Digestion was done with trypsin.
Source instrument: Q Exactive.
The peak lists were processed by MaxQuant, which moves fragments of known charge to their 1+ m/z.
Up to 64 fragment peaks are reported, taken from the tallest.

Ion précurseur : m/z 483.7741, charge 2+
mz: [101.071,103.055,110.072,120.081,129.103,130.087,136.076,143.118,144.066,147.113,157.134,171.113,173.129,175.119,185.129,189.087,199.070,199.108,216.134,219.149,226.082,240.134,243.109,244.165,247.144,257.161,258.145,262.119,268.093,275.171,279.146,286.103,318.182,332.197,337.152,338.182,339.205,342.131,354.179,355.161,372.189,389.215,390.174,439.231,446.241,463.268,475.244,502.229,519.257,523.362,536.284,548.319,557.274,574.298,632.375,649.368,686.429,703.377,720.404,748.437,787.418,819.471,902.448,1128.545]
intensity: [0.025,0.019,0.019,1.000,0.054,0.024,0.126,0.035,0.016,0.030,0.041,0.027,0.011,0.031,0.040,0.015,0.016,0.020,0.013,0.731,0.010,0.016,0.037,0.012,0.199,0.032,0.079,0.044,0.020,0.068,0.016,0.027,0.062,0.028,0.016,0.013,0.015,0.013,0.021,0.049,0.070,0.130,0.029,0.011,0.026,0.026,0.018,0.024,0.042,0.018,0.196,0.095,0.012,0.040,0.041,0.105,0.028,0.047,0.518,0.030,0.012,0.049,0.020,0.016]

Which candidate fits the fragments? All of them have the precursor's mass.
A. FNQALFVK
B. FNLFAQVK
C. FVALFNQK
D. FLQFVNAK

FVALFNQK, listed as C. Tally of matched b and y ions: 5 for A, 3 for B, 9 for C and 6 for D.

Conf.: 99%
Peak identities:
101.071 imm(Q)
120.081 imm(F)
129.103 y1-H2O
130.087 y1-NH3
143.118 internal-VA-CO
147.113 y1
157.134 internal-AL-CO
171.113 internal-VA
185.129 internal-AL
219.149 a2
243.109 internal-NQ
247.144 b2
257.161 y2-H2O
258.145 y2-NH3
262.119 internal-FN
275.171 y2
318.182 b3
332.197 internal-ALF
372.189 y3-NH3
389.215 y3
446.241 internal-ALFN
519.257 y4-NH3
536.284 y4
649.368 y5
703.377 y6-NH3
720.404 y6
819.471 y7